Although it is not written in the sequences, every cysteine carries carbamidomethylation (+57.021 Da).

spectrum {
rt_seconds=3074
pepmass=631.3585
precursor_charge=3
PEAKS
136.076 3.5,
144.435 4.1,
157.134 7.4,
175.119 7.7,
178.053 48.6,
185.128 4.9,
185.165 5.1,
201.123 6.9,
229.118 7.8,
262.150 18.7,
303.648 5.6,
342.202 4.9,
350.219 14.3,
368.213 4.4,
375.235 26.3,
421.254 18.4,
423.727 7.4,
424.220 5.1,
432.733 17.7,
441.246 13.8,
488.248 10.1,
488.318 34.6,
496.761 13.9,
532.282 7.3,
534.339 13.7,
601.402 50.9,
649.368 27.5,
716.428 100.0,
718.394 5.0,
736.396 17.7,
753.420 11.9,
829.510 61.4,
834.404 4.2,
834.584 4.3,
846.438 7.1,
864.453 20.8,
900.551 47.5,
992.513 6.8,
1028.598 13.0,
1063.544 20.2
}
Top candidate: VLHALDSQQAIDLLISR
Assignment confidence: confident
Monoisotopic mass: 1891.0527 Da
Error: +0.5 ppm
Bond coverage: 14 of 16
Taxon: Amycolatopsis mediterranei
Residues whose order the peaks leave open: V1-H3
Fragment matches: 175.119 is y1, 262.150 is y2, 375.235 is y3, 488.318 is y4, 601.402 is y5, 716.428 is y6, 829.510 is y7, 900.551 is y8, 1028.598 is y9, 350.219 is b3, 421.254 is b4, 534.339 is b5, 649.368 is b6, 736.396 is b7, 864.453 is b8, 432.733 is b8^2, 992.513 is b9, 496.761 is b9^2, 1063.544 is b10, 532.282 is b10^2, 718.394 is b7-H2O, 846.438 is b8-H2O, 423.727 is b8-H2O^2, 424.220 is b8-NH3^2, 488.248 is b9-NH3^2, 185.165 is a2, 157.134 is internal AL-CO, 185.128 is internal AL, 201.123 is internal IS, 229.118 is internal LD, 342.202 is internal IDL, 441.246 is internal QQAI

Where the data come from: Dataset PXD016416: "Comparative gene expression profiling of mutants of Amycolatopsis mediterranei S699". The sample was prepared from Amycolatopsis mediterranei S699. Sample details: material: cells. Protease: trypsin. Run on Q Exactive.